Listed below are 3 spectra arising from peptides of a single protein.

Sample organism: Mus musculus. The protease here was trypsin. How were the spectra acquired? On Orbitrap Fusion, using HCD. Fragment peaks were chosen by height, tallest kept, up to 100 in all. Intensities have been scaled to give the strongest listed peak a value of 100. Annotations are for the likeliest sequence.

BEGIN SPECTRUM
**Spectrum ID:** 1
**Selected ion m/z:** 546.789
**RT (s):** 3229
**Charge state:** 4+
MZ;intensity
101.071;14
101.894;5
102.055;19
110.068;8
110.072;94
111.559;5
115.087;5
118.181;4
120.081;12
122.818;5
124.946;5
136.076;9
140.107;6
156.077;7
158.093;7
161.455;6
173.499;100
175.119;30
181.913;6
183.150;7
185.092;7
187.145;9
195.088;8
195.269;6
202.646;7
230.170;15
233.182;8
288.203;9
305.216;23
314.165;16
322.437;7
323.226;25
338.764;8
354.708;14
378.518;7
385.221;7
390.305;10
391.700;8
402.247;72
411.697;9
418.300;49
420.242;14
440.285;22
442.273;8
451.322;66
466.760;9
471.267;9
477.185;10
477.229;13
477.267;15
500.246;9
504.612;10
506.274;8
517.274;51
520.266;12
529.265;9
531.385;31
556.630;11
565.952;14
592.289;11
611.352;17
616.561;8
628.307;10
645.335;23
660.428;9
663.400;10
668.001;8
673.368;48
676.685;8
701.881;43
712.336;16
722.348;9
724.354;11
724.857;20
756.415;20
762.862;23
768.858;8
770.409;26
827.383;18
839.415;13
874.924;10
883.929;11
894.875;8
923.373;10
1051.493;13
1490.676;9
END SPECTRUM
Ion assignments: Q immonium at 101.071 | E immonium at 102.055 | H immonium at 110.072 | y1-17 at 158.093 | y1 at 175.119 | int(GH) at 195.088 | y2 at 288.203 | tag ion at 305.216 | y3-17 at 385.221 | a1 at 390.305 | y6^2 at 391.700 | y3 at 402.247 | y7-17^2 at 411.697 | b1 at 418.300 | y4-17 at 500.246 | y4 at 517.274 | b2 at 531.385 | b12^3 at 556.630 | y5-17 at 628.307 | y5 at 645.335 | b3 at 660.428 | b9^2 at 673.368 | b10^2 at 701.881 | y12^2 at 712.336 | y13^2 at 762.862 | b11^2 at 770.409 | y14^2 at 827.383 | y7 at 839.415 | y15-18^2 at 874.924 | y15^2 at 883.929 | y9 at 1051.493
Possible sequences:
#1 (tmtpro)-LLETTDRPDGHQN(deam)NLR (confidence 0.99)

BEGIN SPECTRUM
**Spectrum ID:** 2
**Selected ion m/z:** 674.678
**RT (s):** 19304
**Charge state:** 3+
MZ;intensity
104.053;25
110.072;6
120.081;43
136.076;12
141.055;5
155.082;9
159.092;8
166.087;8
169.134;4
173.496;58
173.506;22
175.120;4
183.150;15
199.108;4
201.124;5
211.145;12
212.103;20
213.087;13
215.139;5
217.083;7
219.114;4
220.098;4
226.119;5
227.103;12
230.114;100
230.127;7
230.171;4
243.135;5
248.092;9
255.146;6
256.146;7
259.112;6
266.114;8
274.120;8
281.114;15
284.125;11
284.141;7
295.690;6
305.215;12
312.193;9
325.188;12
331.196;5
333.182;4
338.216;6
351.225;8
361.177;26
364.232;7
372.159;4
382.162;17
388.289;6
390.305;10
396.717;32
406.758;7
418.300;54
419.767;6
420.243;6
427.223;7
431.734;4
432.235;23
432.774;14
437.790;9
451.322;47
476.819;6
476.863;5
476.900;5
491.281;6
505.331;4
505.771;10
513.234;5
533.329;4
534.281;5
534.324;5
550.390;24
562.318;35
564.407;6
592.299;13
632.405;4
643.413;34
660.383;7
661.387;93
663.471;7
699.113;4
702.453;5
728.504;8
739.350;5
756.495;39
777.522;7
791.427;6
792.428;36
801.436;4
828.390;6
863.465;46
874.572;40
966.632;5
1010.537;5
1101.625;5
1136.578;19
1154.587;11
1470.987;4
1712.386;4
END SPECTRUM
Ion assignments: M immonium at 104.053 | F immonium at 120.081 | y2-18 at 212.103 | y2-17 at 213.087 | y2 at 230.114 | int(EGP-18) at 266.114 | int(EGP) at 284.125 | tag ion at 305.215 | b1 at 420.243 | b2 at 491.281 | y5 at 513.234 | a3 at 534.324 | b3 at 562.318 | b4 at 661.387 | b5 at 792.428 | b6 at 863.465 | b7 at 1010.537 | b9-18 at 1136.578 | b9 at 1154.587
Possible sequences:
#1 (tmtpro)-DAAVMAFGSILEGPEPN (confidence 0.99)

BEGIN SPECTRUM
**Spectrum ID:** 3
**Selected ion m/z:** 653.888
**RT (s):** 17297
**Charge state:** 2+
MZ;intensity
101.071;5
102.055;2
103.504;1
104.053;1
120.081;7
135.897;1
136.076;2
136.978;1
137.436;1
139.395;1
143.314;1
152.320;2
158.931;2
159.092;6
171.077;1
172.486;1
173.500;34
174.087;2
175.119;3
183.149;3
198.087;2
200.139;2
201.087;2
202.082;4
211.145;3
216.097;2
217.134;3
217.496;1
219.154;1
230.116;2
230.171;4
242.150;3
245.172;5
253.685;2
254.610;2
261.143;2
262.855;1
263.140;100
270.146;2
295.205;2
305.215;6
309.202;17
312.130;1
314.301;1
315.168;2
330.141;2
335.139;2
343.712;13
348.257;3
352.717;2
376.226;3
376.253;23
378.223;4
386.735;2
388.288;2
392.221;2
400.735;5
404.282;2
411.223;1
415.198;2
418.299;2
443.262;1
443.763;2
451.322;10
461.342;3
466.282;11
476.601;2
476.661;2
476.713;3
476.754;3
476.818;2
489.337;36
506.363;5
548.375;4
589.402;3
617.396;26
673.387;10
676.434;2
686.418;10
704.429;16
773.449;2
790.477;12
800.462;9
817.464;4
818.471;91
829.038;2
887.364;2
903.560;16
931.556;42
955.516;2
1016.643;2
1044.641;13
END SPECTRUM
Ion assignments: Q immonium at 101.071 | F immonium at 120.081 | int(SN-28) at 174.087 | int(LP-28) at 183.149 | int(QS-18) at 198.087 | int(SN) at 202.082 | int(LP) at 211.145 | int(QS) at 216.097 | int(LQ) at 242.150 | y2 at 263.140 | tag ion at 305.215 | int(QSN-18) at 312.130 | int(SNI) at 315.168 | int(QSN) at 330.141 | a1 at 348.257 | y3 at 376.226 | b1 at 376.253 | a2 at 461.342 | b2 at 489.337 | a3 at 589.402 | b3 at 617.396 | a4 at 676.434 | b4-18 at 686.418 | b4 at 704.429 | a5 at 790.477 | b5-18 at 800.462 | b5 at 818.471 | a6 at 903.560 | b6 at 931.556 | a7 at 1016.643 | b7 at 1044.641
Possible sequences:
#1 (tmtpro)-ALQSNILPF (confidence 0.99)

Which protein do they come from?
Importin subunit beta-1 (Kpnb1, P70168).

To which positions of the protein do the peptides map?
DAAVMAFGSILEGPEPN (384-400), LLETTDRPDGHQNNLR (510-525), ALQSNILPF (680-688).

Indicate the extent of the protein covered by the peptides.
42 out of 876 residues (5%).